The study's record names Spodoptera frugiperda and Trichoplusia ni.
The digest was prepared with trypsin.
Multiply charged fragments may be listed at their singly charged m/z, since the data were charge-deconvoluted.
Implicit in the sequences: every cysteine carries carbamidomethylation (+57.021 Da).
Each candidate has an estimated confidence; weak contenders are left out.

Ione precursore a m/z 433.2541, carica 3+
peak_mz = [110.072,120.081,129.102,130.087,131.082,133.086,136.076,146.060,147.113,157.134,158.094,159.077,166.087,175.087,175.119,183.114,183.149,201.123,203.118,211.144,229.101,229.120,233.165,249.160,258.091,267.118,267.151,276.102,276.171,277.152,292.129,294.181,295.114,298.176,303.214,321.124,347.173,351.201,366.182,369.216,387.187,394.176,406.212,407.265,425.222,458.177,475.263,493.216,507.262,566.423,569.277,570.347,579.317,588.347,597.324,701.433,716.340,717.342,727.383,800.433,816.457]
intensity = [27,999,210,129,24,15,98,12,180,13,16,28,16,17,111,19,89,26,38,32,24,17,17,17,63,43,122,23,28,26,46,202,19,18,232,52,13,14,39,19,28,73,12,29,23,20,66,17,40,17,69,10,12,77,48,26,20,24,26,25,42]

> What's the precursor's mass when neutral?
Result 1296.740 Da; calc: (m/z − 1.00728) × 3.

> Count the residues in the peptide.
The peptide has 12 residues.

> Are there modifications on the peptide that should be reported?
None to report.

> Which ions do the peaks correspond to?
m/z 158.09: y1-NH3
m/z 175.12: y1
m/z 183.15: a2
m/z 211.14: b2
m/z 298.18: b3
m/z 303.21: y2
m/z 351.20: b4-H2O
m/z 369.22: b4
m/z 387.19: SALD internal
m/z 475.26: y4
m/z 579.32: b6-H2O
m/z 588.35: y5
m/z 597.32: b6
m/z 701.43: y6
m/z 816.46: y7

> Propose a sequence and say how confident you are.
1. PLSALDILGDKR (0.99)

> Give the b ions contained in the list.
b2, b3, b4 and b6.

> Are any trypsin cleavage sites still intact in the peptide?
1 missed: after K11.

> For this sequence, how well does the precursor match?
Compared with the calculated m/z (433.2540), the error amounts to +0.2 ppm.

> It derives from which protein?
RNA helicase (LOC118275766, A0A9R0DQG3, Spodoptera frugiperda), residues 681 to 692 (not unique: other genes encoding it, 1).